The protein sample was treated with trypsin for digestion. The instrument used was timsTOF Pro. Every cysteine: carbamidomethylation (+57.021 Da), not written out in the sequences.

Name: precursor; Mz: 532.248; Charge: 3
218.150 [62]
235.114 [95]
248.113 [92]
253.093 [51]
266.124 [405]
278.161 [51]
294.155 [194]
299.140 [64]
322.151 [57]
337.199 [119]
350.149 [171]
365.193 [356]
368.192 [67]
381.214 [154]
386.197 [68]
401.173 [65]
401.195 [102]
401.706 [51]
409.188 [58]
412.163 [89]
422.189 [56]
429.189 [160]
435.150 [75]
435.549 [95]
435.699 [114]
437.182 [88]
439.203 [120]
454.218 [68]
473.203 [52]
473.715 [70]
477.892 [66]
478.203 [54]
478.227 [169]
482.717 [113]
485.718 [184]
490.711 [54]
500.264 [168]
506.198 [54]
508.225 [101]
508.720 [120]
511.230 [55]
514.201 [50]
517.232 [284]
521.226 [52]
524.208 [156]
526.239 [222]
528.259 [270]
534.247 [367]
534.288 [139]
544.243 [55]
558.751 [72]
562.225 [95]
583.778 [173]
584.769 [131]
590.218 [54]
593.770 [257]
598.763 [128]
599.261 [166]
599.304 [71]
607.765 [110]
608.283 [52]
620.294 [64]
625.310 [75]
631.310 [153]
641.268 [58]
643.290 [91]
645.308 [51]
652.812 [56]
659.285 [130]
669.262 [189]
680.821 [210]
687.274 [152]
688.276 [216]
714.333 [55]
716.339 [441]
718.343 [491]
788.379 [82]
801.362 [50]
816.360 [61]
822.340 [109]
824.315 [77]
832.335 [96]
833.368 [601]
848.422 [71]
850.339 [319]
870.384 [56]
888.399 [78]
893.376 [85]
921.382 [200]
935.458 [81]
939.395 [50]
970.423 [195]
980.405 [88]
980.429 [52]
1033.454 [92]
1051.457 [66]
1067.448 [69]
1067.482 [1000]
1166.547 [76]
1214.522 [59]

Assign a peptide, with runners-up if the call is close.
{"YAGHVPHDASYYSK": 0.95}

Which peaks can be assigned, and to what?
1067.482 is y_9, 833.368 is y_7, 718.343 is y_6, 716.339 is y_13++, 266.124 is AGH internal, 534.247 is y_9++, 365.193 is AGHV internal, 528.259 is b_5, 526.239 is parent-H2O+++, 680.821 is y_12++, 970.423 is y_8, 294.155 is GHV internal, 485.718 is y_8++, 583.778 is y_10++, 350.149 is PHD internal, 500.264 is a_5, 429.189 is b_4, 439.203 is b_8++, 401.195 is a_4, 1166.547 is y_10, 625.310 is b_6, 454.218 is y_12+++, 477.892 is y_13+++